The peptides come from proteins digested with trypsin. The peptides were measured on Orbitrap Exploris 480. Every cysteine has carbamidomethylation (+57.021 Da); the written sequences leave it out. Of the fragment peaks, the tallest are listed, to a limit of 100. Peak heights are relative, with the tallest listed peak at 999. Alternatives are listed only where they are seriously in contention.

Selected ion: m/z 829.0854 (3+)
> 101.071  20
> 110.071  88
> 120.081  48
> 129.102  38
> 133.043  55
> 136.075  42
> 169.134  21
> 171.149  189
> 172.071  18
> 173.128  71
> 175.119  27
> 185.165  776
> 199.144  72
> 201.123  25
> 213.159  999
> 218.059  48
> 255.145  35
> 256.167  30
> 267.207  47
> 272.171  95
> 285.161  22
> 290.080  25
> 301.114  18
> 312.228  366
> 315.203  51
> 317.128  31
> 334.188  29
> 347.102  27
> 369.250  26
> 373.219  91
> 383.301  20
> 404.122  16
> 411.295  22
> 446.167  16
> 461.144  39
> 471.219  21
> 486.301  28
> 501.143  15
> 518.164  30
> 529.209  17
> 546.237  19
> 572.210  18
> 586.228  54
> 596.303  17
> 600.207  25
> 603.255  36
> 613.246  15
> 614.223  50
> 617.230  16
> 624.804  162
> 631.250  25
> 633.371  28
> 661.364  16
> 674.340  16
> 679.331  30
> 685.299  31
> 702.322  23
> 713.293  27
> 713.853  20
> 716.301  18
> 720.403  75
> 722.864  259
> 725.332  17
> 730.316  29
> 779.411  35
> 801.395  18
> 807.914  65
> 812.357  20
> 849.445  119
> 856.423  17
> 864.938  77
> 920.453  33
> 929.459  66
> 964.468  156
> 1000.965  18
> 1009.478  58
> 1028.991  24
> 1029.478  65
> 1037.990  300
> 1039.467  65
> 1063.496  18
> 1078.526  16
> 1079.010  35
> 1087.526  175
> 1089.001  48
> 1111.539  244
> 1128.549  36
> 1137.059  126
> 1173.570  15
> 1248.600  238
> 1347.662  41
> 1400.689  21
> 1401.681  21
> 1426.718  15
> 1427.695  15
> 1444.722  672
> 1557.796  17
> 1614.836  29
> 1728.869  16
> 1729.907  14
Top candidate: VIVVGCENGLPVHFDESFITPR
Estimated probability: 0.90
Not ruled out: nothing close
Modifications: only the fixed ones
Theoretical neutral mass: 2484.2471 Da
Bonds covered: 20 of 21
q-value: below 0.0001
Observed mass: 2484.234 Da
Explained peaks: 110.071 = imm(H), 120.081 = imm(F), 133.043 = imm(C(cam)), 171.149 = VV-CO internal, 172.071 = NG internal, 175.119 = y1, 185.165 = a2, 199.144 = VV internal, 213.159 = b2, 218.059 = GC internal, 255.145 = y2-NH3, 256.167 = VVG internal, 272.171 = y2, 290.080 = CE internal, 301.114 = ENG internal, 312.228 = b3, 317.128 = VGC internal, 334.188 = PVH internal, 347.102 = GCE internal, 369.250 = IVVG internal, 373.219 = y3, 383.301 = a4, 404.122 = CEN internal, 411.295 = b4, 446.167 = VGCE internal, 461.144 = GCEN internal, 486.301 = y4, 624.804 = y10²⁺, 633.371 = y5, 674.340 = y11²⁺, 713.853 = y12-H2O²⁺, 720.403 = y6, 722.864 = y12²⁺, 779.411 = y13²⁺, 807.914 = y14²⁺, 849.445 = y7, 856.423 = y15-NH3²⁺, 864.938 = y15²⁺, 920.453 = y16-H2O²⁺, 929.459 = y16²⁺, 964.468 = y8, 1000.965 = y17-NH3²⁺, 1009.478 = y17²⁺, 1029.478 = y18-NH3²⁺, 1037.990 = y18²⁺, 1079.010 = y19-NH3²⁺, 1087.526 = y19²⁺, 1111.539 = y9, 1128.549 = y20-NH3²⁺, 1137.059 = y20²⁺, 1248.600 = y10, 1347.662 = y11, 1426.718 = y12-H2O, 1427.695 = y12-NH3, 1444.722 = y12, 1557.796 = y13, 1614.836 = y14, 1728.869 = y15